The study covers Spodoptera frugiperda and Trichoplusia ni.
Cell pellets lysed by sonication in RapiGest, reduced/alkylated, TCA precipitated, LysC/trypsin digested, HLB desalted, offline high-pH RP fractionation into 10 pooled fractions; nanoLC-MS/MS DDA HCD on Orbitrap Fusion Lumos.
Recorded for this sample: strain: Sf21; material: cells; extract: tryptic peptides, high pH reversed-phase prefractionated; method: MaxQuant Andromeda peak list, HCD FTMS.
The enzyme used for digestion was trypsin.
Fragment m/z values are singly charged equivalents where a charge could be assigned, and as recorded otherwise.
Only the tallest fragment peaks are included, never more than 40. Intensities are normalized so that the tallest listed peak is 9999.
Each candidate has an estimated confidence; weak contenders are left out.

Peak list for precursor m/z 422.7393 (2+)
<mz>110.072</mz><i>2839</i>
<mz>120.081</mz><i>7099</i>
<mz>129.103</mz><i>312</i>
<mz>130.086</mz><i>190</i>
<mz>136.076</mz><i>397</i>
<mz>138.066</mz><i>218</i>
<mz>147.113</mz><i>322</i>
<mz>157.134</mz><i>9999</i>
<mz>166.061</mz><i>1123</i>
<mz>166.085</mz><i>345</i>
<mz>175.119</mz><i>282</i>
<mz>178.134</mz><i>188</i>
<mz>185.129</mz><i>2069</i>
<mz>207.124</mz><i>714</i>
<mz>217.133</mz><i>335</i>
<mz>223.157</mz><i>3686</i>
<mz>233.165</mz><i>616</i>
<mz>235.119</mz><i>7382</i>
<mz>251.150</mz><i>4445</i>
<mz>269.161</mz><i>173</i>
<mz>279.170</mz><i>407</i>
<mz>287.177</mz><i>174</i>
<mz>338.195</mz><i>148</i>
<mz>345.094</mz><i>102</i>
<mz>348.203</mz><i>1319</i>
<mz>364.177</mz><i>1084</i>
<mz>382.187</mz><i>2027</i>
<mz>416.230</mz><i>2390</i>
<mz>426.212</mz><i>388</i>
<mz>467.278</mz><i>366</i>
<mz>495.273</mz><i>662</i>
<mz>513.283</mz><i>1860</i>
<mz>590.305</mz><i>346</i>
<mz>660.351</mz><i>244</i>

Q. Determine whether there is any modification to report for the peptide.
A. Negative.

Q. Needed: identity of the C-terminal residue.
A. Residue: phenylalanine (F).

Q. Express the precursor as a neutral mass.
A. Multiplying (m/z − 1.00728) by 2 gives a neutral mass of 843.464 Da.

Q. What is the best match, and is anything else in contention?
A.
  ALFPHIF, confident

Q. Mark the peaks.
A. 110.072 is imm(H) | 120.081 is imm(F) | 157.134 is a2 | 166.085 is y1 | 185.129 is b2 | 207.124 is PH-CO internal | 223.157 is HI-CO internal | 235.119 is PH internal | 251.150 is HI internal | 279.170 is y2 | 348.203 is PHI internal | 382.187 is FPH internal | 416.230 is y3 | 495.273 is y4-H2O | 513.283 is y4 | 660.351 is y5

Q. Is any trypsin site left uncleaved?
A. Count: 0.

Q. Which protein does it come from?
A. Heterogeneous nuclear ribonucleoprotein U-like protein 1 isoform X1 (LOC118276712, A0A9R0DYA4, Spodoptera frugiperda), residues 509 to 515; the same sequence is also encoded elsewhere (other genes: 1).

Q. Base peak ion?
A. m/z 157.134 is labelled a2, which refers to the first 2 residues (AL), charge 1+, minus CO.

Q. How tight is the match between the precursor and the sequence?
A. Theoretical m/z = 422.7394, thus error = -0.3 ppm.